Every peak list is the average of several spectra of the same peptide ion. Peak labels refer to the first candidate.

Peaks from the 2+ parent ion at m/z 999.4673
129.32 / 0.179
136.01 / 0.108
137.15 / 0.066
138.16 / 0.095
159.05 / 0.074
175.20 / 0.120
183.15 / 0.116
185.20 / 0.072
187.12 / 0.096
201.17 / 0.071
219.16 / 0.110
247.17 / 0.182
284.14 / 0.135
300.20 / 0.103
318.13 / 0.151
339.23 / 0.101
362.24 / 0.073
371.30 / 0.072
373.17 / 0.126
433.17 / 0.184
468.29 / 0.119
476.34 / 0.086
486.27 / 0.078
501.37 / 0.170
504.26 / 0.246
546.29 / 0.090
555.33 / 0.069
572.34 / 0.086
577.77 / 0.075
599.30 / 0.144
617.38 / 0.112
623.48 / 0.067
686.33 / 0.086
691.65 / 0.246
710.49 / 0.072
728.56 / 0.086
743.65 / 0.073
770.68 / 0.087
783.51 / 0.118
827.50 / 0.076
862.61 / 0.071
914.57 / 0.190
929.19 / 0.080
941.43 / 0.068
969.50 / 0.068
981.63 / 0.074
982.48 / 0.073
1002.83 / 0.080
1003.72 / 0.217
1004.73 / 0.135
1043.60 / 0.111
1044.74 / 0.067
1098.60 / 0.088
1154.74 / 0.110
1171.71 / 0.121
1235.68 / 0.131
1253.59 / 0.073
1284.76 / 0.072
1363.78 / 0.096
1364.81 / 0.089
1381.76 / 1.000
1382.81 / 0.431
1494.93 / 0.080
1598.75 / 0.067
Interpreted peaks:
mz,ion
284.14,y2 +HK
728.56,y5 +EWE
914.57,y7 +SV
1043.60,y8 +E
1284.76,y10 +LQ
1381.76,y11 +P
691.65,y11++
1494.93,y12 +L
783.51,y13++ +A
187.12,b2 +AD
318.13,b3 +M
433.17,b4 +D
504.26,b5 +A
617.38,b6 +L
129.32,y1-H2O
710.49,y5-H2O
1363.78,y11-H2O
300.20,b3-H2O
486.27,b5-H2O
1253.59,b12-NH3
476.34,a5
686.33,a7
599.30,y4 or b6-H2O
1154.74,y9-NH3 or b11-NH3
1171.71,y9 or b11
1044.74,y8 iso1
1364.81,y11-H2O iso1
1382.81,y11 iso1
Putative IDs:
  ADMDALPLQESVEWEHK (99%)
Modified residues: none
Order not fixed by the main ion series: A1-D2, L8-Q9, S11-V12, E13-E15, H16-K17

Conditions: The sample was sourced from Zea mays. The spectra were recorded with HCD fragmentation. Fragment tolerance: 0.5 m/z.